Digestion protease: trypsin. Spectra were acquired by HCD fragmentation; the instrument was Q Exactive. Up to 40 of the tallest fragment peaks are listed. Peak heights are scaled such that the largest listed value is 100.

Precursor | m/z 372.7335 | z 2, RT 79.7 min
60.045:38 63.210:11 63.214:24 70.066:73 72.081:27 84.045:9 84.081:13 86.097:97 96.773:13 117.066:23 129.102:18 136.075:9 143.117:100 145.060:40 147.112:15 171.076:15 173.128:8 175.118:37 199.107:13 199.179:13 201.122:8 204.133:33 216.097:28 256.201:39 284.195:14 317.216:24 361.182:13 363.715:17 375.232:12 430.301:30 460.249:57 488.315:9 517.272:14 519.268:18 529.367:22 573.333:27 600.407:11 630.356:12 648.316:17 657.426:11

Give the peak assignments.
a1: 60.045
immonium V: 72.081
immonium K-NH3: 84.081
immonium L/I: 86.097
a2: 117.066
y1-H2O: 129.102
b2: 145.060
y1: 147.112
y2: 204.133
b3: 216.097
int(AVL): 284.195
y3: 317.216
y4: 430.301
y5: 529.367
y6: 600.407
y7: 657.426

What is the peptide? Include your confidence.
SGAVLIGK (firm)